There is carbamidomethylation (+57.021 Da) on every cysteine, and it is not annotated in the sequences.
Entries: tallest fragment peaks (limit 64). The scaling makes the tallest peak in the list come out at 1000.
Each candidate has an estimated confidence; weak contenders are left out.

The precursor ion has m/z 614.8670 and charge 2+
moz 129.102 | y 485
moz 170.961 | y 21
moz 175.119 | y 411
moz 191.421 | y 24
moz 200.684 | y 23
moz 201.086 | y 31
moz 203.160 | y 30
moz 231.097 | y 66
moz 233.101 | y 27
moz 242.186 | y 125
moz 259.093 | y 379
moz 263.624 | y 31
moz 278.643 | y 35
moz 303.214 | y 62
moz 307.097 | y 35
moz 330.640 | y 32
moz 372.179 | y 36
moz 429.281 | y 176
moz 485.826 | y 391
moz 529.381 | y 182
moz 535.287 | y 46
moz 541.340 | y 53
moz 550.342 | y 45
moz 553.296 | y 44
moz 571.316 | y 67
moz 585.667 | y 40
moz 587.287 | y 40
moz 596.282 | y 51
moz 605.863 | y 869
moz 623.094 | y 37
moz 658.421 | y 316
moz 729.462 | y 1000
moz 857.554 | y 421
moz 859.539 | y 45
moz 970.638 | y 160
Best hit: EELKAELLKR (confidence 99%)
Mods: none; Elemental formula: C54H97N15O17; Mass error: +0.6 ppm; Explained intensity: 83%; From protein: STAM-binding protein (STAMBP, O95630); Taxon: Homo sapiens; Observed mass: 1227.719 Da; Order not fixed by the main ion series: none
Peak annotations: {"y1": 175.119, "internal AE": 201.086, "a2": 231.097, "internal LK": 242.186, "b2": 259.093, "y2": 303.214, "b3": 372.179, "y7(2+)": 429.281, "y8(2+)": 485.826, "y4": 529.381, "y9-H2O(2+)": 541.340, "y9(2+)": 550.342, "b5-H2O": 553.296, "b5": 571.316, "parent-H2O(2+)": 605.863, "y5": 658.421, "y6": 729.462, "y7": 857.554, "y8": 970.638}

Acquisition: The origin of the sample is Homo sapiens. Ion dissociation was performed by HCD.